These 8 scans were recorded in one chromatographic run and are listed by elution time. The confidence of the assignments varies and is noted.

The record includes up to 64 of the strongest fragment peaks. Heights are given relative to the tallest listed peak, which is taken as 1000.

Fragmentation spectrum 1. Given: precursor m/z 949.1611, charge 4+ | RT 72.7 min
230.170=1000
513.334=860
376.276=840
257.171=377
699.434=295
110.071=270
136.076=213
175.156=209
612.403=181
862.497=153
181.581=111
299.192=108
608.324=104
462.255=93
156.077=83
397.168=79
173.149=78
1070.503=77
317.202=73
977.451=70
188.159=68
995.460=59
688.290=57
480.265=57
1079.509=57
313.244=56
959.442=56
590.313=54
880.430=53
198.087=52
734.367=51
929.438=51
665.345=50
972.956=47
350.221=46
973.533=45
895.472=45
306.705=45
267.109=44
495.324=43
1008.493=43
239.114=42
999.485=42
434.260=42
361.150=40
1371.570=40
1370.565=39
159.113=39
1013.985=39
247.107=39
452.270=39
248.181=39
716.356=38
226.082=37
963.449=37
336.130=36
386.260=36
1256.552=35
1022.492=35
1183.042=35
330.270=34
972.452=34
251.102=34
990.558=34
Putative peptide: [+229.1629]-SYQGSQDYDDK[+229.1629]ES[+79.9663]VNS[+79.9663]S[+79.9663]SQQYSVHK[+229.1629]
P(correct): 0.25
Next best: [+229.1629]-SYQGSQDYDDK[+229.1629]ES[+79.9663]VNS[+79.9663]SS[+79.9663]QQYSVHK[+229.1629] (0.15); [+229.1629]-SYQGSQDYDDK[+229.1629]ES[+79.9663]VNSS[+79.9663]S[+79.9663]QQYSVHK[+229.1629] (0.15); [+229.1629]-SYQGS[+79.9663]QDYDDK[+229.1629]ESVNS[+79.9663]S[+79.9663]SQQYSVHK[+229.1629] (0.10); anything else (0.35)
Positional isomers that this scan does not fully resolve.
Assignments for the first candidate:
230.170=1000 <tag ion>
513.334=860 <y2>
376.276=840 <y1>
257.171=377 <y2^2>
699.434=295 <y4>
110.071=270 <imm(H)>
136.076=213 <imm(Y)>
175.156=209 <none>
612.403=181 <y3>
862.497=153 <y5>
181.581=111 <none>
299.192=108 <none>
608.324=104 <b3>
462.255=93 <b2-18>
156.077=83 <none>
397.168=79 <none>
173.149=78 <none>
1070.503=77 <none>
317.202=73 <b1>
977.451=70 <b7-18>
188.159=68 <none>
995.460=59 <b7>
688.290=57 <none>
480.265=57 <b2>
1079.509=57 <none>
313.244=56 <none>
959.442=56 <none>
590.313=54 <b3-18>
880.430=53 <b6>
198.087=52 <none>
734.367=51 <b5-18>
929.438=51 <b12-17^2>
665.345=50 <b4>
972.956=47 <b13-98^2+i>
350.221=46 <y4^2>
973.533=45 <y6-17>
895.472=45 <none>
306.705=45 <y3^2>
267.109=44 <none>
495.324=43 <y2-18>
1008.493=43 <none>
239.114=42 <none>
999.485=42 <none>
434.260=42 <none>
361.150=40 <none>
1371.570=40 <b10-18+i>
1370.565=39 <b10-18>
159.113=39 <none>
1013.985=39 <none>
247.107=39 <none>
452.270=39 <a2>
248.181=39 <none>
716.356=38 <none>
226.082=37 <none>
963.449=37 <none>
336.130=36 <none>
386.260=36 <none>
1256.552=35 <none>
1022.492=35 <none>
1183.042=35 <none>
330.270=34 <none>
972.452=34 <b13-98^2>
251.102=34 <internal-YS>
990.558=34 <y6>

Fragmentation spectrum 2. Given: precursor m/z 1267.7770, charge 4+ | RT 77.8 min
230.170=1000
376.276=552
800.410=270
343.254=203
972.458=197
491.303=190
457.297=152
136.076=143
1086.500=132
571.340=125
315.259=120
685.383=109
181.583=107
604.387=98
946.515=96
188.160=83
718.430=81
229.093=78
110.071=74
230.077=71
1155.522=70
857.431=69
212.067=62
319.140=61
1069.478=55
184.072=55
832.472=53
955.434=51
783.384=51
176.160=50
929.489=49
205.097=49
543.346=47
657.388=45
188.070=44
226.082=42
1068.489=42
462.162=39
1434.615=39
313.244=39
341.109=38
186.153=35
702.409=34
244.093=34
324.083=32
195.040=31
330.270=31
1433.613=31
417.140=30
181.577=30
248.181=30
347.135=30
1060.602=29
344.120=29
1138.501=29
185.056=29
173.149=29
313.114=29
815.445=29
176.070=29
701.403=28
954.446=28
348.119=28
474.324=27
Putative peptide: [+229.1629]-LNNNDGDNS[+79.9663]YDNENDM[+15.9949]INNDYNERHSGNNS[+79.9663]YINNNLDK[+229.1629] with an M+1 precursor
P(correct): 0.25
Next best: [+229.1629]-LNNNDGDNS[+79.9663]YDNENDM[+15.9949]INNDYNERHS[+79.9663]GNNSYINNNLDK[+229.1629] with an M+1 precursor (0.25); [+229.1629]-LNNNDGDNS[+79.9663]YDNENDM[+15.9949]INNDY[+79.9663]NERHSGNNSYINNNLDK[+229.1629] with an M+1 precursor (0.10); [+229.1629]-LNNNDGDNS[+79.9663]YDNENDM[+15.9949]INNDYNERHSGNNSY[+79.9663]INNNLDK[+229.1629] with an M+1 precursor (0.10); anything else (0.30)
Positional isomers that this scan does not fully resolve.
Assignments for the first candidate:
230.170=1000 <tag ion>
376.276=552 <y1>
800.410=270 <b5>
343.254=203 <b1>
972.458=197 <b7>
491.303=190 <y2>
457.297=152 <b2>
136.076=143 <imm(Y)>
1086.500=132 <b8>
571.340=125 <b3>
315.259=120 <a1>
685.383=109 <b4>
181.583=107 <none>
604.387=98 <y3>
946.515=96 <y6>
188.160=83 <none>
718.430=81 <y4>
229.093=78 <internal-NN>
110.071=74 <imm(H)>
230.077=71 <internal-ND>
1155.522=70 <b9-98>
857.431=69 <b6>
212.067=62 <none>
319.140=61 <none>
1069.478=55 <b8-17>
184.072=55 <none>
832.472=53 <y5>
955.434=51 <b7-17>
783.384=51 <b5-17>
176.160=50 <none>
929.489=49 <y6-17>
205.097=49 <none>
543.346=47 <a3>
657.388=45 <a4>
188.070=44 <none>
226.082=42 <internal-NE-18>
1068.489=42 <b8-18>
462.162=39 <none>
1434.615=39 <b11-98+i>
313.244=39 <none>
341.109=38 <none>
186.153=35 <none>
702.409=34 <y4-17+i>
244.093=34 <internal-NE>
324.083=32 <none>
195.040=31 <none>
330.270=31 <none>
1433.613=31 <b11-98>
417.140=30 <none>
181.577=30 <none>
248.181=30 <none>
347.135=30 <none>
1060.602=29 <none>
344.120=29 <internal-NND>
1138.501=29 <none>
185.056=29 <none>
173.149=29 <none>
313.114=29 <none>
815.445=29 <y5-17>
176.070=29 <none>
701.403=28 <y4-17>
954.446=28 <b7-18>
348.119=28 <none>
474.324=27 <none>

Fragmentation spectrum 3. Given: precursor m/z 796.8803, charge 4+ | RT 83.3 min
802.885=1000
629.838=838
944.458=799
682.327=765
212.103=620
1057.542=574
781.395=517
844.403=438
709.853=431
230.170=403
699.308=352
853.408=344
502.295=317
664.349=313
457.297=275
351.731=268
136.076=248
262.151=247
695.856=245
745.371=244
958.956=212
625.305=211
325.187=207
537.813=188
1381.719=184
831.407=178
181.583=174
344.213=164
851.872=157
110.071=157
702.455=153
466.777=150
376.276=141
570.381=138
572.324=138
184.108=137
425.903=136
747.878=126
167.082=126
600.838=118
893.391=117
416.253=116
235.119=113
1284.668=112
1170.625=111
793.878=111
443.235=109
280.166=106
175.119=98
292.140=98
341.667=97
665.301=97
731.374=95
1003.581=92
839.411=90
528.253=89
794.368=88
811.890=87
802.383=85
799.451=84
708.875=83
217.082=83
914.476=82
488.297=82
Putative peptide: [+229.1629]-K[+229.1629]DETAASDC[+57.0215]ADT[+79.9663]PNILYVGPHQ[+0.9840]SR
P(correct): 0.60
Next best: anything else (0.40)
Assignments:
802.885=1000 <b11-18^2>
629.838=838 <b8-18^2>
944.458=799 <y8>
682.327=765 <y6>
212.103=620 <internal-PN>
1057.542=574 <y9>
781.395=517 <y7>
844.403=438 <none>
709.853=431 <b9-18^2>
230.170=403 <tag ion>
699.308=352 <none>
853.408=344 <b12-98^2>
502.295=317 <b5^2>
664.349=313 <none>
457.297=275 <none>
351.731=268 <b2^2>
136.076=248 <imm(Y)>
262.151=247 <y2>
695.856=245 <none>
745.371=244 <b10-18^2>
958.956=212 <b14-98^2>
625.305=211 <y5>
325.187=207 <internal-PNI>
537.813=188 <b6^2>
1381.719=184 <y12>
831.407=178 <none>
181.583=174 <none>
344.213=164 <none>
851.872=157 <none>
110.071=157 <imm(H)>
702.455=153 <b2>
466.777=150 <b4^2>
376.276=141 <none>
570.381=138 <none>
572.324=138 <b7-18^2>
184.108=137 <internal-PN-28>
425.903=136 <none>
747.878=126 <none>
167.082=126 <none>
600.838=118 <none>
893.391=117 <b12-18^2>
416.253=116 <b3^2>
235.119=113 <internal-PH>
1284.668=112 <y11>
1170.625=111 <y10>
793.878=111 <none>
443.235=109 <none>
280.166=106 <none>
175.119=98 <y1>
292.140=98 <internal-GPH>
341.667=97 <y6^2>
665.301=97 <y6-17>
731.374=95 <none>
1003.581=92 <b5>
839.411=90 <none>
528.253=89 <y4>
794.368=88 <none>
811.890=87 <b11^2>
802.383=85 <none>
799.451=84 <none>
708.875=83 <none>
217.082=83 <internal-Q[+0.9840]S>
914.476=82 <none>
488.297=82 <none>

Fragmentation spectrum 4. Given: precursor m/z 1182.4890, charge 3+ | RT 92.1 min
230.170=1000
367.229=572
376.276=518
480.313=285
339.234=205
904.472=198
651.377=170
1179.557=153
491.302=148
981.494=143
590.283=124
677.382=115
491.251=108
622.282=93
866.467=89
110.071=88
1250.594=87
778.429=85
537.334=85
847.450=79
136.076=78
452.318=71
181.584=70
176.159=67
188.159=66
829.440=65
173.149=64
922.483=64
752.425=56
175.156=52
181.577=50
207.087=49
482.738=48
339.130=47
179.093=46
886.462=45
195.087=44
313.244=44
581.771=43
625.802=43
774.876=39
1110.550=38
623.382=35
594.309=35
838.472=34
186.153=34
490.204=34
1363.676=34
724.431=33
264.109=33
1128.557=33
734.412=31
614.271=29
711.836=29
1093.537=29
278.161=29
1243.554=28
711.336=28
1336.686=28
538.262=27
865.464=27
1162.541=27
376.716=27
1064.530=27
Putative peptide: [+229.1629]-HIGNTNDM[+15.9949]DAIY[+79.9663]NGPS[+79.9663]DVS[+79.9663]HGSTWDK[+229.1629]
P(correct): 0.65
Next best: [+229.1629]-HIGNTNDM[+15.9949]DAIY[+79.9663]NGPS[+79.9663]DVSHGS[+79.9663]TWDK[+229.1629] (0.25)
Positional isomers that this scan does not fully resolve.
Assignments for the first candidate:
230.170=1000 <tag ion>
367.229=572 <b1>
376.276=518 <y1>
480.313=285 <b2>
339.234=205 <a1>
904.472=198 <y6-18>
651.377=170 <b4>
1179.557=153 <b9-64>
491.302=148 <y2>
981.494=143 <b7>
590.283=124 <none>
677.382=115 <y3>
491.251=108 <b7^2>
622.282=93 <b9^2>
866.467=89 <b6>
110.071=88 <imm(H)>
1250.594=87 <b10-64>
778.429=85 <y4>
537.334=85 <b3>
847.450=79 <y5-18>
136.076=78 <imm(Y)>
452.318=71 <a2>
181.584=70 <none>
176.159=67 <none>
188.159=66 <none>
829.440=65 <none>
173.149=64 <none>
922.483=64 <y6>
752.425=56 <b5>
175.156=52 <none>
181.577=50 <none>
207.087=49 <none>
482.738=48 <b7-17^2>
339.130=47 <none>
179.093=46 <none>
886.462=45 <none>
195.087=44 <internal-HG>
313.244=44 <none>
581.771=43 <none>
625.802=43 <none>
774.876=39 <none>
1110.550=38 <none>
623.382=35 <a4>
594.309=35 <none>
838.472=34 <a6>
186.153=34 <none>
490.204=34 <none>
1363.676=34 <b11-64>
724.431=33 <a5>
264.109=33 <none>
1128.557=33 <y8-98>
734.412=31 <b5-18>
614.271=29 <none>
711.836=29 <none>
1093.537=29 <none>
278.161=29 <none>
1243.554=28 <b9>
711.336=28 <none>
1336.686=28 <none>
538.262=27 <none>
865.464=27 <y5>
1162.541=27 <none>
376.716=27 <b5^2>
1064.530=27 <b8-64>

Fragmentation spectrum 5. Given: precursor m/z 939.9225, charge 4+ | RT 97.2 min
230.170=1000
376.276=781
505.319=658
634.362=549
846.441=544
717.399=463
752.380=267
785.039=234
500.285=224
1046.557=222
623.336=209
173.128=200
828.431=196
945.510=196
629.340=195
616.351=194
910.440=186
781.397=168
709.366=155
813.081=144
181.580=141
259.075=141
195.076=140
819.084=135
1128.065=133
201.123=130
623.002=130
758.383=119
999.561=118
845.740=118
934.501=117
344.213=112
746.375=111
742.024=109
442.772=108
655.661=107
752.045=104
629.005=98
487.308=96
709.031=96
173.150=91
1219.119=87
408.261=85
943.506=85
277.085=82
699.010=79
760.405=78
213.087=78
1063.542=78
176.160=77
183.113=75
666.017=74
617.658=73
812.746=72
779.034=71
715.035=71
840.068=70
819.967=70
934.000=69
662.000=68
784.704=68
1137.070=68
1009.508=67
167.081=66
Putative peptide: [+229.1629]-NK[+229.1629]NS[+79.9663]DK[+229.1629]S[+79.9663]ET[+79.9663]NDEEEVTVEM[+15.9949]EEK[+229.1629]
P(correct): 0.50
Next best: [+229.1629]-NK[+229.1629]NS[+79.9663]DK[+229.1629]S[+79.9663]ETNDEEEVT[+79.9663]VEM[+15.9949]EEK[+229.1629] (0.20); [+229.1629]-NK[+229.1629]NS[+79.9663]DK[+229.1629]SET[+79.9663]NDEEEVT[+79.9663]VEM[+15.9949]EEK[+229.1629] (0.15)
Positional isomers that this scan does not fully resolve.
Assignments for the first candidate:
230.170=1000 <tag ion>
376.276=781 <y1>
505.319=658 <y2>
634.362=549 <y3>
846.441=544 <y5-64>
717.399=463 <y4-64>
752.380=267 <none>
785.039=234 <none>
500.285=224 <b5-98^2>
1046.557=222 <y7-64>
623.336=209 <none>
173.128=200 <none>
828.431=196 <none>
945.510=196 <y6-64>
629.340=195 <none>
616.351=194 <y3-18>
910.440=186 <y5>
781.397=168 <y4>
709.366=155 <none>
813.081=144 <none>
181.580=141 <none>
259.075=141 <none>
195.076=140 <none>
819.084=135 <none>
1128.065=133 <none>
201.123=130 <none>
623.002=130 <none>
758.383=119 <none>
999.561=118 <b5-98>
845.740=118 <none>
934.501=117 <none>
344.213=112 <b1>
746.375=111 <none>
742.024=109 <none>
442.772=108 <b4-98^2>
655.661=107 <none>
752.045=104 <none>
629.005=98 <none>
487.308=96 <y2-18>
709.031=96 <none>
173.150=91 <none>
1219.119=87 <none>
408.261=85 <b3^2>
943.506=85 <none>
277.085=82 <none>
699.010=79 <none>
760.405=78 <none>
213.087=78 <none>
1063.542=78 <none>
176.160=77 <none>
183.113=75 <none>
666.017=74 <none>
617.658=73 <none>
812.746=72 <none>
779.034=71 <none>
715.035=71 <none>
840.068=70 <none>
819.967=70 <none>
934.000=69 <none>
662.000=68 <none>
784.704=68 <none>
1137.070=68 <none>
1009.508=67 <y6>
167.081=66 <none>

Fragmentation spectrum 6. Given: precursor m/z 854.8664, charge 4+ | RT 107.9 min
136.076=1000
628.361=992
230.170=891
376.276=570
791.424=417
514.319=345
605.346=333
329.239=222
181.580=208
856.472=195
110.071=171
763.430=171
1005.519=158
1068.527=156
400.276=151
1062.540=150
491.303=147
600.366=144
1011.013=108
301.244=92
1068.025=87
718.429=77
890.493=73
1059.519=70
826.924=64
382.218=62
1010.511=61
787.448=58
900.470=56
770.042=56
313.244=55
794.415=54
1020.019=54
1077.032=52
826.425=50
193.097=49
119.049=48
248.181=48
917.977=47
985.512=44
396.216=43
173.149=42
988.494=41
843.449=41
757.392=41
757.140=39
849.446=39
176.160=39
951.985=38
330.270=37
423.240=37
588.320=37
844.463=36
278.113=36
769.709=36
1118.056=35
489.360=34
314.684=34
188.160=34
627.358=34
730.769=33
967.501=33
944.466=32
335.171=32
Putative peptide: [+229.1629]-VANNYVDGYNVGRIS[+79.9663]S[+79.9663]HES[+79.9663]S[+79.9663]INDK[+229.1629]
P(correct): 0.70
Next best: anything else (0.30)
Assignments:
136.076=1000 <imm(Y)>
628.361=992 <b4>
230.170=891 <tag ion>
376.276=570 <y1>
791.424=417 <b5>
514.319=345 <b3>
605.346=333 <y3>
329.239=222 <b1>
181.580=208 <none>
856.472=195 <none>
110.071=171 <imm(H)>
763.430=171 <a5>
1005.519=158 <b7>
1068.527=156 <none>
400.276=151 <b2>
1062.540=150 <b8>
491.303=147 <y2>
600.366=144 <a4>
1011.013=108 <none>
301.244=92 <a1>
1068.025=87 <none>
718.429=77 <y4>
890.493=73 <b6>
1059.519=70 <none>
826.924=64 <b13^2+i>
382.218=62 <none>
1010.511=61 <none>
787.448=58 <y5-98>
900.470=56 <none>
770.042=56 <none>
313.244=55 <none>
794.415=54 <none>
1020.019=54 <none>
1077.032=52 <none>
826.425=50 <b13^2>
193.097=49 <none>
119.049=48 <none>
248.181=48 <none>
917.977=47 <none>
985.512=44 <none>
396.216=43 <none>
173.149=42 <none>
988.494=41 <b7-17>
843.449=41 <none>
757.392=41 <none>
757.140=39 <none>
849.446=39 <none>
176.160=39 <none>
951.985=38 <none>
330.270=37 <none>
423.240=37 <none>
588.320=37 <y3-17>
844.463=36 <none>
278.113=36 <internal-NY>
769.709=36 <none>
1118.056=35 <none>
489.360=34 <none>
314.684=34 <none>
188.160=34 <none>
627.358=34 <none>
730.769=33 <none>
967.501=33 <none>
944.466=32 <none>
335.171=32 <none>

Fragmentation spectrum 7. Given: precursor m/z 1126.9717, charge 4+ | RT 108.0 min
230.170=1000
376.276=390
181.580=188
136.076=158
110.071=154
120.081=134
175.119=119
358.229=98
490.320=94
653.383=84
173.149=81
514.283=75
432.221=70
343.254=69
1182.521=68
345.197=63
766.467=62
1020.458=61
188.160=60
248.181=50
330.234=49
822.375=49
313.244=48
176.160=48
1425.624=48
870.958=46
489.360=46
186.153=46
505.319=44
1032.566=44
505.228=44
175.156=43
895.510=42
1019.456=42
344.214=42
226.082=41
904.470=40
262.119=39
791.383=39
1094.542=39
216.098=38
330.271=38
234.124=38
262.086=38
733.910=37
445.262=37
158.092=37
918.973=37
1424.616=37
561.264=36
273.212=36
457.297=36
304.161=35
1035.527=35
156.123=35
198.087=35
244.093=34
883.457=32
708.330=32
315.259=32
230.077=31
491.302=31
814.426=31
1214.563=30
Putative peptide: [+229.1629]-QSS[+79.9663]VK[+229.1629]SQNNAS[+79.9663]GENFSQM[+15.9949]NFYNQYS[+79.9663]GANFEQER
P(correct): 0.20
Next best: [+229.1629]-QSS[+79.9663]VK[+229.1629]S[+79.9663]QNNASGENFSQM[+15.9949]NFYNQYS[+79.9663]GANFEQER (0.15); [+229.1629]-QSS[+79.9663]VK[+229.1629]SQNNASGENFS[+79.9663]QM[+15.9949]NFYNQYS[+79.9663]GANFEQER (0.15); [+229.1629]-QSS[+79.9663]VK[+229.1629]SQNNASGENFSQM[+15.9949]NFY[+79.9663]NQYS[+79.9663]GANFEQER (0.05); anything else (0.45)
Positional isomers that this scan does not fully resolve.
Assignments for the first candidate:
230.170=1000 <tag ion>
376.276=390 <none>
181.580=188 <none>
136.076=158 <imm(Y)>
110.071=154 <none>
120.081=134 <imm(F)>
175.119=119 <y1>
358.229=98 <b1>
490.320=94 <none>
653.383=84 <none>
173.149=81 <none>
514.283=75 <b3-98>
432.221=70 <y3>
343.254=69 <none>
1182.521=68 <y10-98>
345.197=63 <none>
766.467=62 <none>
1020.458=61 <none>
188.160=60 <none>
248.181=50 <none>
330.234=49 <a1>
822.375=49 <y6>
313.244=48 <none>
176.160=48 <none>
1425.624=48 <y12-98+i>
870.958=46 <none>
489.360=46 <none>
186.153=46 <none>
505.319=44 <none>
1032.566=44 <none>
505.228=44 <none>
175.156=43 <none>
895.510=42 <none>
1019.456=42 <y9-98>
344.214=42 <none>
226.082=41 <none>
904.470=40 <none>
262.119=39 <none>
791.383=39 <none>
1094.542=39 <none>
216.098=38 <none>
330.271=38 <none>
234.124=38 <none>
262.086=38 <none>
733.910=37 <none>
445.262=37 <b2>
158.092=37 <y1-17>
918.973=37 <none>
1424.616=37 <y12-98>
561.264=36 <y4>
273.212=36 <none>
457.297=36 <none>
304.161=35 <y2>
1035.527=35 <none>
156.123=35 <none>
198.087=35 <none>
244.093=34 <none>
883.457=32 <none>
708.330=32 <y5>
315.259=32 <none>
230.077=31 <none>
491.302=31 <none>
814.426=31 <none>
1214.563=30 <none>

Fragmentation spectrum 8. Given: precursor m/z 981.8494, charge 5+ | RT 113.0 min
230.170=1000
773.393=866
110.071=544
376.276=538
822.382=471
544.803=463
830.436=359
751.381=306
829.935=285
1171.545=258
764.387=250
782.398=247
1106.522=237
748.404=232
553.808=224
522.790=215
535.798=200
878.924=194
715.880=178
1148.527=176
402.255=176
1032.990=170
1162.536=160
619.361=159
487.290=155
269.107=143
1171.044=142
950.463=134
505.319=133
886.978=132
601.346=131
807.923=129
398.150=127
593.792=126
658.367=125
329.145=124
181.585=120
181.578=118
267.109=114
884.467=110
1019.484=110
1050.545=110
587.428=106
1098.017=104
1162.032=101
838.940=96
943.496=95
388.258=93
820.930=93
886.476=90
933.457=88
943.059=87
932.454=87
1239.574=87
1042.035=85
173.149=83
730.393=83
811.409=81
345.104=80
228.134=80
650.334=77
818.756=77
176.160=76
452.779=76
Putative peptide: [+229.1629]-K[+229.1629]SETS[+79.9663]DINDDLINVDMHEFSNNEK[+229.1629]DES[+79.9663]SDENEK[+229.1629] with an M+1 precursor
P(correct): 0.80
Next best: [+229.1629]-K[+229.1629]SETS[+79.9663]DINDDLINVDMHEFSNNEK[+229.1629]DESS[+79.9663]DENEK[+229.1629] with an M+1 precursor (0.10)
Positional isomers that this scan does not fully resolve.
Assignments for the first candidate:
230.170=1000 <tag ion>
773.393=866 <b10-98^2>
110.071=544 <imm(H)>
376.276=538 <y1>
822.382=471 <b10^2>
544.803=463 <b6-98^2>
830.436=359 <b11-98^2+i>
751.381=306 <none>
829.935=285 <b11-98^2>
1171.545=258 <y16-98^2+i>
764.387=250 <none>
782.398=247 <none>
1106.522=237 <y15-98^2>
748.404=232 <y4>
553.808=224 <none>
522.790=215 <none>
535.798=200 <none>
878.924=194 <b11^2>
715.880=178 <b9-98^2>
1148.527=176 <y8-98>
402.255=176 <b3^2>
1032.990=170 <y14-98^2>
1162.536=160 <none>
619.361=159 <y3>
487.290=155 <b5-98^2>
269.107=143 <internal-MH>
1171.044=142 <y16-98^2>
950.463=134 <y6>
505.319=133 <y2>
886.978=132 <b12-98^2+i>
601.346=131 <y3-18>
807.923=129 <none>
398.150=127 <internal-MHE>
593.792=126 <b6^2>
658.367=125 <b8-98^2>
329.145=124 <internal-NVD>
181.585=120 <none>
181.578=118 <none>
267.109=114 <internal-HE>
884.467=110 <none>
1019.484=110 <y7-98>
1050.545=110 <b15-98^2>
587.428=106 <b1>
1098.017=104 <none>
1162.032=101 <none>
838.940=96 <none>
943.496=95 <b13-98^2>
388.258=93 <none>
820.930=93 <none>
886.476=90 <b12-98^2>
933.457=88 <y6-18+i>
943.059=87 <none>
932.454=87 <y6-18>
1239.574=87 <y17-98^2>
1042.035=85 <none>
173.149=83 <none>
730.393=83 <y4-18>
811.409=81 <none>
345.104=80 <internal-NDD>
228.134=80 <internal-IN>
650.334=77 <b7^2>
818.756=77 <none>
176.160=76 <none>
452.779=76 <b4^2>

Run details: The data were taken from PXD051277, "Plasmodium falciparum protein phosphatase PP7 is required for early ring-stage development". The sample analysed here came from Plasmodium falciparum 3D7. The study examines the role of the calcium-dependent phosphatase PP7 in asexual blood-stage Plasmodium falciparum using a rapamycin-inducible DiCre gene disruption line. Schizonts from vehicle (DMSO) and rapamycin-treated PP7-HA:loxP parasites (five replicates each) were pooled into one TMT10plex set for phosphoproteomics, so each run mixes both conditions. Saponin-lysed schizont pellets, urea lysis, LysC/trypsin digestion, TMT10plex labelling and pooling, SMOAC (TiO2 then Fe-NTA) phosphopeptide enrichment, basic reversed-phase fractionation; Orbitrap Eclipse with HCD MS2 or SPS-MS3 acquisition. Experimental condition: strain: 3D7 DiCre PP7-HA:loxP; material: schizonts (saponin-lysed parasite pellet); medium: RPMI 1640 with Albumax II in human erythrocytes; extract: SMOAC phosphopeptide enrichment, basic reversed-phase fractionation; tmt channels: vehicle (DMSO) vs rapamycin-induced PP7 disruption, 5 each; fraction: fraction 4. Proteins were cut into peptides with trypsin. Mass spectrometer Orbitrap Eclipse, fragmentation HCD.